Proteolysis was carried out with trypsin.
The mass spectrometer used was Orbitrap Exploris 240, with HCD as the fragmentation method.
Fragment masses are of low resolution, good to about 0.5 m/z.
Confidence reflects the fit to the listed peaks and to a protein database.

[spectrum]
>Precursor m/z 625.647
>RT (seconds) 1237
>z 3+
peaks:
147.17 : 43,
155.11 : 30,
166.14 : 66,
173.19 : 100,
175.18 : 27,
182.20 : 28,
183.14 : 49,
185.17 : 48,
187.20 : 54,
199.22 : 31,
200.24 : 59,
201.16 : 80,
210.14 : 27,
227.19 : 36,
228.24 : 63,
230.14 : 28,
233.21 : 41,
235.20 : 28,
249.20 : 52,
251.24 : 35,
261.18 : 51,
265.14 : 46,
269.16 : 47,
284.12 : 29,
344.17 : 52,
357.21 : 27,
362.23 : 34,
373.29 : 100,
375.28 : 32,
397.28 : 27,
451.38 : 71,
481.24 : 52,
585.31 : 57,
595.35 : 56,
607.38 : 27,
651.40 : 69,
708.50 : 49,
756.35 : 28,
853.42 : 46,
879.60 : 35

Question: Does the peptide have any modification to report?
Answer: None to report.

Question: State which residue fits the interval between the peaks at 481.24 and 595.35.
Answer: For a gap of 114.11, the match is asparagine (N), with residue mass 114.04.

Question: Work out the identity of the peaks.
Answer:
147.17	y1
187.20	a2
344.17	b3
373.29	y3
481.24	b4
585.31	y5
595.35	b5
708.50	b6
756.35	y7
853.42	y8

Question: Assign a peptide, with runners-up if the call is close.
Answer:
1) LTEHNLLGGSPGNPDPEK - 99%

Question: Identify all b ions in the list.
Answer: b3, b4, b5 and b6.

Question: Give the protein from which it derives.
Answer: Golgi-specific brefeldin A-resistance guanine nucleotide exchange factor 1 (LOC727312, A0A7M7MTU0), residues 709 to 726.

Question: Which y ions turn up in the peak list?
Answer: y1, y3, y5, y7 and y8.

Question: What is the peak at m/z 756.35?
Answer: The annotation at m/z 756.35 is y7, which stands for the last 7 residues (GNPDPEK), charge 1+.